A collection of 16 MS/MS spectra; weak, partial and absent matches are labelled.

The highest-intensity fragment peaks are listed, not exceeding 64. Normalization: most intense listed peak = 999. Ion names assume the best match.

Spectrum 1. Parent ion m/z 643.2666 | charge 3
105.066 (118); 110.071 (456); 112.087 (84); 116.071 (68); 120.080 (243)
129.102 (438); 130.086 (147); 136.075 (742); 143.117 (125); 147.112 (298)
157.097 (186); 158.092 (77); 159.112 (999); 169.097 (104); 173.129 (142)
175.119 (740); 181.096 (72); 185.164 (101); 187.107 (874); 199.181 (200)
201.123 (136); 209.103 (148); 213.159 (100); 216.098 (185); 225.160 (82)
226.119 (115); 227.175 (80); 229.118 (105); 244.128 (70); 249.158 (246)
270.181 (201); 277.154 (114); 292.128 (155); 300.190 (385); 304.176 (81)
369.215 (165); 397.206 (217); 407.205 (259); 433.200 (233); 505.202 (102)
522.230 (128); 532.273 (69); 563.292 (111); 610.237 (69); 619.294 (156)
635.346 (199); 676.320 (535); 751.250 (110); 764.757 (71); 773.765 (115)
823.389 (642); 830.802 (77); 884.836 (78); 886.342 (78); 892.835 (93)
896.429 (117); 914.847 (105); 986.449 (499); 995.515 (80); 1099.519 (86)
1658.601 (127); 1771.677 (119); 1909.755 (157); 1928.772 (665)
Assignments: 175.119 (y1 +R); 407.205 (y3 +MT); 522.230 (y4 +D); 1658.601 (y14); 1771.677 (y15 +L); 886.342 (y15^2+); 914.847 (y16^2+ +G); 610.237 (y16^3+); 157.097 (b2 +VG); 270.181 (b3 +L); 158.092 (y1-17); 505.202 (y4-17); 764.757 (y13-17^2+); 129.102 (a2); 112.087 (imm R-17); 136.075 (imm Y)
Leading candidate: VGLIGSC[Carbamidomethyl]TNSSYEDMTR with a calcium ion in place of two protons (+37.947 Da); the site is not settled
Match confidence: uncertain
Measured neutral mass: 1926.778 Da

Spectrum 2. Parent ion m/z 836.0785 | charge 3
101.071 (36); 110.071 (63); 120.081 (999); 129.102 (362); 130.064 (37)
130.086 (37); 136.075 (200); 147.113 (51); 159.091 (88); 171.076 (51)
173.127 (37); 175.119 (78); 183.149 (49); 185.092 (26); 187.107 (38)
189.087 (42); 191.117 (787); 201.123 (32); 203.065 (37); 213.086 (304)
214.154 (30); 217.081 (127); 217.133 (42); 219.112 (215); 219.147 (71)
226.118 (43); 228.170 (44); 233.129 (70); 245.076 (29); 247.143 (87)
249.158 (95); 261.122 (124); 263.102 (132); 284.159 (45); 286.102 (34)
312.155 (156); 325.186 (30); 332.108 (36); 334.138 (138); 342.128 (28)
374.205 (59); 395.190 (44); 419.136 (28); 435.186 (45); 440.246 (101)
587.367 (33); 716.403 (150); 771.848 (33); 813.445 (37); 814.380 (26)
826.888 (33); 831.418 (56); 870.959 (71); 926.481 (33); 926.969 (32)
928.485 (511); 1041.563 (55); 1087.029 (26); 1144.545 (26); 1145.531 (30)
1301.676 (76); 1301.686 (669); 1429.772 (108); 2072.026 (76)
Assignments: 175.119 (y1 +R); 587.367 (y4 +ILW); 716.403 (y5 +E); 870.959 (y14^2+); 2072.026 (y17 +SDE); 1087.029 (y18^2+ +T); 1144.545 (y19^2+ +D); 219.112 (b2 +AF); 334.138 (b3 +D); 435.186 (b4 +T); 813.445 (y13-18^2+); 926.481 (y15-18^2+); 926.969 (y15-17^2+); 191.117 (a2); 171.076 (int. TS-18); 189.087 (int. TS); 203.065 (int. SD); 217.081 (int. DT); 233.129 (int. PY-28); 245.076 (int. DE); 261.122 (int. PY); 263.102 (int. FD); 332.108 (int. SDE); 342.128 (int. DEP); 374.205 (int. PYL); 419.136 (int. DTSD); 120.081 (imm F); 136.075 (imm Y); 159.091 (imm W)
Leading candidate: AFDTSDEPD[Methyl]AKPYLPEEILWR
Match confidence: outside chance
Other candidates: AFDTSDEPDAKPYLPE[Methyl]EILWR - outside chance; AFDTSD[Methyl]EPDAKPYLPEEILWR - outside chance
Positional isomers that this scan does not fully resolve.
Measured neutral mass: 2505.214 Da

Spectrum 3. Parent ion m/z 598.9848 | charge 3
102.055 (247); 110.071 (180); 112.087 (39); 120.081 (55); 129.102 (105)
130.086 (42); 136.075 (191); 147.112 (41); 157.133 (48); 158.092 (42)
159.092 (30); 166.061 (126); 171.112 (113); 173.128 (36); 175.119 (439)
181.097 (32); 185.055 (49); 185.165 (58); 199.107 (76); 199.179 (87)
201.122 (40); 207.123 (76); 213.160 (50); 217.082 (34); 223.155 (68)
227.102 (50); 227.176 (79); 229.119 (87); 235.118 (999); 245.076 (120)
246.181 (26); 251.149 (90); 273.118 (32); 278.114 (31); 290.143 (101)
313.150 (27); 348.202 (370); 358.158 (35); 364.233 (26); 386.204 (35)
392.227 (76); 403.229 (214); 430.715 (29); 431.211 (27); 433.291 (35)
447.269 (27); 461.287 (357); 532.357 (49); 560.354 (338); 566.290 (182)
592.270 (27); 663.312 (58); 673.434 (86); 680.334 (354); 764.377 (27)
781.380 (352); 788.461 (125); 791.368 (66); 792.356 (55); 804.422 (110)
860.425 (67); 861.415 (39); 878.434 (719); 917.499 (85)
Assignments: 175.119 (y1 +R); 290.143 (y2 +D); 403.229 (y3 +L); 566.290 (y4 +Y); 680.334 (y5 +N); 781.380 (y6 +T); 878.434 (y7 +P); 235.118 (b2 +PH); 348.202 (b3 +I); 461.287 (b4 +I); 560.354 (b5 +V); 673.434 (b6 +L); 788.461 (b7 +D); 917.499 (b8 +E); 158.092 (y1-17); 273.118 (y2-17); 386.204 (y3-17); 663.312 (y5-17); 860.425 (y7-18); 861.415 (y7-17); 430.715 (y7-18^2+); 431.211 (y7-17^2+); 207.123 (a2); 433.291 (a4); 532.357 (a5); 171.112 (int. PT-28); 181.097 (int. PT-18); 185.165 (int. IV-28); 199.107 (int. PT); 199.179 (int. II-28); 201.122 (int. LD-28); 213.160 (int. IV); 217.082 (int. DE-28); 223.155 (int. HI-28); 227.102 (int. EP); 227.176 (int. II); 229.119 (int. LD); 245.076 (int. DE); 251.149 (int. HI); 278.114 (int. NY); 313.150 (int. PTN); 358.158 (int. LDE); 364.233 (int. HII); 102.055 (imm E); 110.071 (imm H); 112.087 (imm R-17); 136.075 (imm Y)
Leading candidate: PHIIVLDEPTNYLDR
Match confidence: secure
Monoisotopic mass: 1793.9312 Da; Mass error: +0.8 ppm; Backbone bonds with an ion: 13 of 14; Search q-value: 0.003; Measured neutral mass: 1793.933 Da; Order not shown by the fragments: P1-H2

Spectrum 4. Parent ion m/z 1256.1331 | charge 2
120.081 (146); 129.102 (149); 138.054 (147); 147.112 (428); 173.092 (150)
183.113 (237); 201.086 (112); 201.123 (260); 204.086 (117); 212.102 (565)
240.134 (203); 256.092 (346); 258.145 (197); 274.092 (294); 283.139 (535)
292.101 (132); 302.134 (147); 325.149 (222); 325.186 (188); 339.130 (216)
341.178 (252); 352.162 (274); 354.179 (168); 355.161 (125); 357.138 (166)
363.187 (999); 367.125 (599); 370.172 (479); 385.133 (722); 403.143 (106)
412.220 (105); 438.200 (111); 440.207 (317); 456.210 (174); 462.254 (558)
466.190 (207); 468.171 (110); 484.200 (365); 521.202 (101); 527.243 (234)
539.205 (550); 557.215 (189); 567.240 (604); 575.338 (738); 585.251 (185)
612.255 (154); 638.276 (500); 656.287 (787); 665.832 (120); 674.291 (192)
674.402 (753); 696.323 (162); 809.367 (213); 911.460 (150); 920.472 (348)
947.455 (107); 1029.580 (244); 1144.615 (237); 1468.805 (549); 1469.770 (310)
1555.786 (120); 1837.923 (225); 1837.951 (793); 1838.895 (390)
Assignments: 147.112 (y1 +K); 363.187 (y3 +SE); 462.254 (y4 +V); 575.338 (y5 +L); 674.402 (y6 +V); 1029.580 (y11); 1144.615 (y12 +D); 1468.805 (y15 +PIN); 1837.951 (y19); 403.143 (b4); 674.291 (b7 +VTA); 129.102 (y1-18); 258.145 (y2-18); 385.133 (b4-18); 484.200 (b5-18); 585.251 (b6-18); 656.287 (b7-18); 173.092 (int. TA); 183.113 (int. TV-18); 201.123 (int. TV); 212.102 (int. PN); 283.139 (int. APN); 325.186 (int. PIN); 370.172 (int. PNAS); 412.220 (int. SPIN)
Leading candidate: EN[Deamidated]GTVTAPNASPINDGGAAVVLVSEK
Match confidence: probable
Monoisotopic mass: 2510.2500 Da; Mass error: +0.6 ppm; Backbone bonds with an ion: 10 of 25; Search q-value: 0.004; Measured neutral mass: 2510.252 Da; Order not shown by the fragments: E1-T4, V5-A7, P8-S11, P12-N14, G16-V20, S24-E25

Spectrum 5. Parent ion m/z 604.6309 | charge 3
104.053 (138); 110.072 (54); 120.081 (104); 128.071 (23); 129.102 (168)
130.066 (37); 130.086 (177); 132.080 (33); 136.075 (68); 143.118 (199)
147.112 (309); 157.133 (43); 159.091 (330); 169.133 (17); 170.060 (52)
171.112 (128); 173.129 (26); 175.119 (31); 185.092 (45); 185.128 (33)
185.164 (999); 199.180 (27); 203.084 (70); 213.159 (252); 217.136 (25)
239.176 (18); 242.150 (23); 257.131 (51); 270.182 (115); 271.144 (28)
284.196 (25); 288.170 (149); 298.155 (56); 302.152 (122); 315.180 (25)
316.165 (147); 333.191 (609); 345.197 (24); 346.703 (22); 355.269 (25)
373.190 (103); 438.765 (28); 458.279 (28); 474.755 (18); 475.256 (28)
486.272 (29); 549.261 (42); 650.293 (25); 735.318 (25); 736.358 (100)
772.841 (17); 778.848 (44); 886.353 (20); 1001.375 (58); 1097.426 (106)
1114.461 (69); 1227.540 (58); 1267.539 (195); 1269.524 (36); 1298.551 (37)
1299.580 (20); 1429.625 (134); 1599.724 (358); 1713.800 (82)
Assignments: 147.112 (y1 +K); 333.191 (y2 +W); 549.261 (y4 +TD); 735.318 (y6 +GE); 1001.375 (y8 +D[Cation:Na]E); 1114.461 (y9 +L); 1227.540 (y10 +L); 1429.625 (y12 +MA); 1599.724 (y14 +GI); 213.159 (b2 +VL); 270.182 (b3 +G); 129.102 (y1-18); 130.086 (y1-17); 315.180 (y2-18); 316.165 (y2-17); 1097.426 (y9-17); 185.164 (a2); 143.118 (int. LG-28); 157.133 (int. AL-28); 171.112 (int. LG); 185.128 (int. AL); 203.084 (int. MA); 284.196 (int. LGI); 302.152 (int. GIM); 373.190 (int. GIMA); 104.053 (imm M); 159.091 (imm W)
Leading candidate: VLGIMALLDEGETDWK with a sodium ion in place of a proton (+21.982 Da) (unlocalised)
Match confidence: probable
Measured neutral mass: 1810.871 Da

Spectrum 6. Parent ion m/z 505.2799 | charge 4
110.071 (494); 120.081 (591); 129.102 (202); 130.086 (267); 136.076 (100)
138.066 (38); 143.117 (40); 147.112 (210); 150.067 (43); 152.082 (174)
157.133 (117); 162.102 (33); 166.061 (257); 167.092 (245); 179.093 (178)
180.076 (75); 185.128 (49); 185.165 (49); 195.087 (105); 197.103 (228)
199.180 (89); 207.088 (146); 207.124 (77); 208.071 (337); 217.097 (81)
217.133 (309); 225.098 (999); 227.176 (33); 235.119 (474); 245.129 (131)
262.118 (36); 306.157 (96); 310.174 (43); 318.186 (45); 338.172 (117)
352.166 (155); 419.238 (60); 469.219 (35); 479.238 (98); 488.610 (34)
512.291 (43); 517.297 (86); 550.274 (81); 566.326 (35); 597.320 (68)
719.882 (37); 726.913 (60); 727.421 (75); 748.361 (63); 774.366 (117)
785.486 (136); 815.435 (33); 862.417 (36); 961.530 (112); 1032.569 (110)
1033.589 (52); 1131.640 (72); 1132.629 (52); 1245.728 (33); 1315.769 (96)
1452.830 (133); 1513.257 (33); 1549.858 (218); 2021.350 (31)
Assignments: none made
Leading candidate: none found
Measured neutral mass: 2017.090 Da

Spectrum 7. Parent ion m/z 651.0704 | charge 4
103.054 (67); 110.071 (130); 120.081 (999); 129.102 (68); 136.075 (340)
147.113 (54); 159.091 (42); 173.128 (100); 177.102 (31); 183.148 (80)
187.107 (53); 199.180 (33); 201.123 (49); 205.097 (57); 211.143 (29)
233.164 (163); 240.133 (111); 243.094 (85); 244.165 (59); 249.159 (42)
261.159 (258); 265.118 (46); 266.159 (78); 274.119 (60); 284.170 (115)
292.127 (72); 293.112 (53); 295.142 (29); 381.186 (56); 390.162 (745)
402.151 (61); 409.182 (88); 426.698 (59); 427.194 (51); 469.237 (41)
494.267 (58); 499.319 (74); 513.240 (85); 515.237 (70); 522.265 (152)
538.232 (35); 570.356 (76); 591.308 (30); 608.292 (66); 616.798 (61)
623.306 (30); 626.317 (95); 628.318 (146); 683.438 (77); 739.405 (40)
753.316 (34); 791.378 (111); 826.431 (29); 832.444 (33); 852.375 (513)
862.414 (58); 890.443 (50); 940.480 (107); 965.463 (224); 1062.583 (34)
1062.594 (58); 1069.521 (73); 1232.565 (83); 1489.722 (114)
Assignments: none made
Leading candidate: no confident match
Measured neutral mass: 2600.252 Da

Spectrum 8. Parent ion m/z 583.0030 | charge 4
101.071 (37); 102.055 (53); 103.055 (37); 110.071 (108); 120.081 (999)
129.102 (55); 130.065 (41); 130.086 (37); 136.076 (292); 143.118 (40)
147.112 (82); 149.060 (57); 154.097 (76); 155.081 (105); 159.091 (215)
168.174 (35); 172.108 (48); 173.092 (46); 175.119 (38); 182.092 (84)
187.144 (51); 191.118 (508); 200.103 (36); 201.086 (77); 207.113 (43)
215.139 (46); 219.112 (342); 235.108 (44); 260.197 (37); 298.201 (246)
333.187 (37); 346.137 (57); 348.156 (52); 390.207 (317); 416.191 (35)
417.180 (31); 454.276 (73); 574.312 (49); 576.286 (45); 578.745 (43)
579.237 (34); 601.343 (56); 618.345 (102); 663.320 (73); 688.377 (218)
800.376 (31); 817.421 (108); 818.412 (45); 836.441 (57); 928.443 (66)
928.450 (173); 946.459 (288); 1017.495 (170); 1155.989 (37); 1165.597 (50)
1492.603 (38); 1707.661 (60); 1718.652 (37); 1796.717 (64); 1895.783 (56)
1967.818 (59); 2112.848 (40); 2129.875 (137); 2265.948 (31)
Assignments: 175.119 (y1 +R); 333.187 (y3 +TG); 390.207 (y4 +G); 576.286 (y5 +W); 663.320 (y6 +S); 1796.717 (y17); 1895.783 (y18 +V); 2129.875 (y20 +YA); 200.103 (b2 +QA); 1707.661 (y16-18); 2112.848 (y20-17); 182.092 (b2-18); 346.137 (b3-17); 416.191 (b4-18); 417.180 (b4-17); 101.071 (a1); 172.108 (a2); 578.745 (precursor-17^4+); 102.055 (imm E); 110.071 (imm H); 136.076 (imm Y); 159.091 (imm W)
Leading candidate: QAYAVAENAGHQTSAESWGTGR, carrying a calcium ion in place of two protons (+37.947 Da) at an undetermined site
Match confidence: uncertain
Measured neutral mass: 2327.983 Da

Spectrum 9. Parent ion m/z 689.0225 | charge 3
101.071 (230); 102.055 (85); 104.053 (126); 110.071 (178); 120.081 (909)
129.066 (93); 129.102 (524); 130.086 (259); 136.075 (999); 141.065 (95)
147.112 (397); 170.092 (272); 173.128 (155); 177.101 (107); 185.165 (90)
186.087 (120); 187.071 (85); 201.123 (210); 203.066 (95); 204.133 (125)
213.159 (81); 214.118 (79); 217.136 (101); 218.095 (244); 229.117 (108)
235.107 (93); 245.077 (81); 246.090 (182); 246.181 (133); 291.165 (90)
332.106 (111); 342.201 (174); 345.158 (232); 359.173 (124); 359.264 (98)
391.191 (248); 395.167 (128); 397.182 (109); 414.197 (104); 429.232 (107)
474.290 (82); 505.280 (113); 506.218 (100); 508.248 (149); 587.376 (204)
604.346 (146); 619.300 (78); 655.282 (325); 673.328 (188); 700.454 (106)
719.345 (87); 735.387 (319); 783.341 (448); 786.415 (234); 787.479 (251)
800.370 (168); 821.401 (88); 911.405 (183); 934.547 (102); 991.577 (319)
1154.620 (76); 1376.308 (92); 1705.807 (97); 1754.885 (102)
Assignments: 147.112 (y1 +K); 505.280 (y4 +NMI); 604.346 (y5 +V); 735.387 (y6 +M); 673.328 (b7); 786.415 (b8 +L); 129.102 (y1-18); 130.086 (y1-17); 102.055 (imm E); 104.053 (imm M)
Leading candidate: KIMDAGGLVSDEIMVNMIK as its M+1 isotope
Match confidence: probable
Monoisotopic mass: 2063.0465 Da; Backbone bonds with an ion: 6 of 18; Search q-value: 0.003; Measured neutral mass: 2064.046 Da (M+1 peak); Order not shown by the fragments: K1-G7, V9-I13, N16-I18

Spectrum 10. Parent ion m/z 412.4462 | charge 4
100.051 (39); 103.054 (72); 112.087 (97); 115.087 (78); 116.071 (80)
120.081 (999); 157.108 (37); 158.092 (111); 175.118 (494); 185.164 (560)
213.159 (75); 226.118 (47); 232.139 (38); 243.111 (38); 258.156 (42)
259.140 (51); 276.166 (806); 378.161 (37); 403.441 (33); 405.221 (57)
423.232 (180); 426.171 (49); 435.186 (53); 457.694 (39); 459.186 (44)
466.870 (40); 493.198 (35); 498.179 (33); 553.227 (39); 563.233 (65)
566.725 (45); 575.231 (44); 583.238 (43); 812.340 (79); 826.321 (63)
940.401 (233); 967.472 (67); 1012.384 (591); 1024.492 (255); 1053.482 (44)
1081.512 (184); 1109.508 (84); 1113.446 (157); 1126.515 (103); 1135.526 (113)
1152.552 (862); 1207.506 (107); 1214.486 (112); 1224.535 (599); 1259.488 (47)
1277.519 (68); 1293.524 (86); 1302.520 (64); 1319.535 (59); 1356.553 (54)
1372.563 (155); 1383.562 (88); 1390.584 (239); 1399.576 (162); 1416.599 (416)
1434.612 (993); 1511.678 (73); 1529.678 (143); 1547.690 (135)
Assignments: none made
Leading candidate: not identified
Measured neutral mass: 1645.756 Da

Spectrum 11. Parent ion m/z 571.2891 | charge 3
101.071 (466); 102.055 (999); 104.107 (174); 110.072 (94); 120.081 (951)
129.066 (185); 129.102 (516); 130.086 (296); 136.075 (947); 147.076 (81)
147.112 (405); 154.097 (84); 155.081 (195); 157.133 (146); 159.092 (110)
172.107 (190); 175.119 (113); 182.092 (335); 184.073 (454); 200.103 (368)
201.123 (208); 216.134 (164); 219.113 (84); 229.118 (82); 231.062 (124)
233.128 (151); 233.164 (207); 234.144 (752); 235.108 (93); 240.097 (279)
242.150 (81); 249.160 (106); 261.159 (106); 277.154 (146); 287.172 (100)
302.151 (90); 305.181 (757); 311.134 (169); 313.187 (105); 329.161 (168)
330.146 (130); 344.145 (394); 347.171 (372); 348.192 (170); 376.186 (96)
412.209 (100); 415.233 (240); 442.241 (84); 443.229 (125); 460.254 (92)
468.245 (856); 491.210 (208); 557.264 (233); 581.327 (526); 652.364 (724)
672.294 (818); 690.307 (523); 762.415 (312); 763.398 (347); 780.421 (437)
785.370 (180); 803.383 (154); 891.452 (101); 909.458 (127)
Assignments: none made
Leading candidate: unidentified
Measured neutral mass: 1710.845 Da

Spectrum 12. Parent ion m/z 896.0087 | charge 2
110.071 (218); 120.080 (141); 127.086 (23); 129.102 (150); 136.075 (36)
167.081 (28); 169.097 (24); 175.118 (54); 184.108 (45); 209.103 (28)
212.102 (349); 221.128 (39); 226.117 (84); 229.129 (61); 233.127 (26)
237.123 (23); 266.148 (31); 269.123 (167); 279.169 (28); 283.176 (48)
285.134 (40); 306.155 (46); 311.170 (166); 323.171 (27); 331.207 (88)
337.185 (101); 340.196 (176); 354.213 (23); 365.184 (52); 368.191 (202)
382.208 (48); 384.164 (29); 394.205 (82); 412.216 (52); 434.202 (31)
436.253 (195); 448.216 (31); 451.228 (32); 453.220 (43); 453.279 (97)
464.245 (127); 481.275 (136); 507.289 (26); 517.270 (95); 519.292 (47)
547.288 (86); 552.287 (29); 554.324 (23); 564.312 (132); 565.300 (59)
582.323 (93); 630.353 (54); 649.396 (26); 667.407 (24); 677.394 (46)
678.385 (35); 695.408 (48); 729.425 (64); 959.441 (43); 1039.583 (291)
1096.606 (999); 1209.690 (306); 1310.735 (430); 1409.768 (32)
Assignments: none made
Leading candidate: no reliable match
Measured neutral mass: 1790.003 Da

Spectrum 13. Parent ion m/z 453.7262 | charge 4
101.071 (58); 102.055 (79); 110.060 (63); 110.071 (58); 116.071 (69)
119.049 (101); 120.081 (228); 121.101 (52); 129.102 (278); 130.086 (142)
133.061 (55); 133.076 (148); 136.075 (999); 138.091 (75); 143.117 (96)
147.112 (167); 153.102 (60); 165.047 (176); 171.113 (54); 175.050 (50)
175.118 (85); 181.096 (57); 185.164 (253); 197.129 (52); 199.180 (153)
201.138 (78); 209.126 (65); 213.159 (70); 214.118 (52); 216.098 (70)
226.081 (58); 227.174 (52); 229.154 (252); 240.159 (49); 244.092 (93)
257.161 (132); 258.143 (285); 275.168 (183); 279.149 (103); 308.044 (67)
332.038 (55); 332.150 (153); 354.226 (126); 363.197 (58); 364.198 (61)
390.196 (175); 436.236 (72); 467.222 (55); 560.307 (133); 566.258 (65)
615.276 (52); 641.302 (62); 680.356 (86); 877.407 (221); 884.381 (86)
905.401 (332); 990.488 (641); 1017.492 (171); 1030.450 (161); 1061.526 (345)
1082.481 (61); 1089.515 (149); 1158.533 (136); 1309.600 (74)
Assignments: 147.112 (y1 +K); 275.168 (y2 +Q); 138.091 (y2^2+); 390.196 (y3 +D); 560.307 (y5 +GL); 213.159 (b2 +IV); 905.401 (b9); 1089.515 (b11 +IA); 1309.600 (b13 +YG); 129.102 (y1-18); 130.086 (y1-17); 257.161 (y2-18); 258.143 (y2-17); 185.164 (a2); 877.407 (a9); 1061.526 (a11); 214.118 (int. AAA); 101.071 (imm Q); 136.075 (imm Y)
Leading candidate: IVNEPTAAAIAYGLDQK + a calcium ion in place of two protons (+37.947 Da) (site open)
Match confidence: probable
Measured neutral mass: 1810.876 Da

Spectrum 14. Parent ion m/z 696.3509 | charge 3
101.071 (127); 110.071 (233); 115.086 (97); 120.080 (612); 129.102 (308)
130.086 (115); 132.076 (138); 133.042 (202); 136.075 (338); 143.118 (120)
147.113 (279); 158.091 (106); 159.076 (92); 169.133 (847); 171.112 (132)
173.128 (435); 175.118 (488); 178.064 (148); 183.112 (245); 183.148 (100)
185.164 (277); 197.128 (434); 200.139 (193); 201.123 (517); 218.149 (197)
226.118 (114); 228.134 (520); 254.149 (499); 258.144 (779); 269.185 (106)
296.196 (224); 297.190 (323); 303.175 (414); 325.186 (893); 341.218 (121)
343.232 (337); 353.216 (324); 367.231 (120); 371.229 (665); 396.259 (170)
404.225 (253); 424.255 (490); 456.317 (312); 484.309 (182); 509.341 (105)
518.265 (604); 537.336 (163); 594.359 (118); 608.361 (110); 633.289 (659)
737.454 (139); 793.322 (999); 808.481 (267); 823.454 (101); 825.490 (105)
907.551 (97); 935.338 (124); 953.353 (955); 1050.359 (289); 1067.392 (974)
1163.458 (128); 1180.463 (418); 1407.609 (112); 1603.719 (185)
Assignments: none made
Leading candidate: unassigned
Measured neutral mass: 2086.031 Da

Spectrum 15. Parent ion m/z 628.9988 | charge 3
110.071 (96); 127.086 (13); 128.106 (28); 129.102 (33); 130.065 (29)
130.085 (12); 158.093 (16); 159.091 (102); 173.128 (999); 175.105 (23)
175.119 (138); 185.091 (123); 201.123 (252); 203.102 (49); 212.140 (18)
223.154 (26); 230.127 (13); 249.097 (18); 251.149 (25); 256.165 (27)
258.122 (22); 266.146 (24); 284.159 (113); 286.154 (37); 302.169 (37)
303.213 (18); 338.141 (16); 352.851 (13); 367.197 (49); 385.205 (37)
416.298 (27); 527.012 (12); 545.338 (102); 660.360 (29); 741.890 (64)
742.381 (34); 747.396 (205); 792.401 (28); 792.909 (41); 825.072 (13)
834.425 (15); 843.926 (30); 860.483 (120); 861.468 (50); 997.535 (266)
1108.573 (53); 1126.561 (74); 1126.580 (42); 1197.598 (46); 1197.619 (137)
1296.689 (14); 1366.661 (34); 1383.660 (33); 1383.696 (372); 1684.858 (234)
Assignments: none made
Leading candidate: no reliable match
Measured neutral mass: 1883.975 Da

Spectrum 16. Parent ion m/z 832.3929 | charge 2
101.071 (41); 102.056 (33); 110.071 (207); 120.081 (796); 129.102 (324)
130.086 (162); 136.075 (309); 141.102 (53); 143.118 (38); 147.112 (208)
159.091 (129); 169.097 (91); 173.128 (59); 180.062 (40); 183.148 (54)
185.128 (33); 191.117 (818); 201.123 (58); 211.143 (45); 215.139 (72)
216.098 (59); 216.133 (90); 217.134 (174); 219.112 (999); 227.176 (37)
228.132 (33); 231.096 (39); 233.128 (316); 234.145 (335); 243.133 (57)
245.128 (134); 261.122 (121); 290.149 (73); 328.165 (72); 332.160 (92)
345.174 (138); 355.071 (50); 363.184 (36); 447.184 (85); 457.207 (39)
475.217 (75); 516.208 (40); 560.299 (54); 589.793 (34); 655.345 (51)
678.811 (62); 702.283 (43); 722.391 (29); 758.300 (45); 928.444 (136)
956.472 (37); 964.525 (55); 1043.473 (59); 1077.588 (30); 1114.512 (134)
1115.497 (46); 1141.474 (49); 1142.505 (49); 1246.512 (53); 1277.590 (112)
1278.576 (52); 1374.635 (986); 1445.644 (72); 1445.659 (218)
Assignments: 147.112 (y1 +K); 234.145 (y2 +S); 516.208 (y4 +ME[Cation:Na]); 702.283 (y5 +W); 928.444 (y7 +LI); 1043.473 (y8 +D); 1114.512 (y9 +A); 1277.590 (y10 +Y); 1374.635 (y11 +P); 1445.659 (y12 +A); 219.112 (b2 +AF); 290.149 (b3 +A); 129.102 (y1-18); 130.086 (y1-17); 216.133 (y2-18); 678.811 (y11-18^2+); 191.117 (a2); 141.102 (int. AP-28); 169.097 (int. AP); 227.176 (int. LI); 233.128 (int. PY-28); 261.122 (int. PY); 332.160 (int. APY); 447.184 (int. PYAD); 120.081 (imm F); 136.075 (imm Y); 159.091 (imm W)
Leading candidate: AFAPYADLIWMESK with a sodium ion in place of a proton (+21.982 Da) (unlocalised)
Match confidence: probable
Measured neutral mass: 1662.771 Da

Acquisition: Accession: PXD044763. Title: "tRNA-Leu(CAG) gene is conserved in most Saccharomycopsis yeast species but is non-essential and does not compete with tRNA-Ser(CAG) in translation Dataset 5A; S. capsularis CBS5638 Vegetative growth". Organism: Saccharomycopsis capsularis. Enzymatic digestion was performed using trypsin. Analysis was carried out on Q Exactive. These are deconvoluted peaks, so an ion of higher charge, the precursor included, can appear at its 1+ m/z.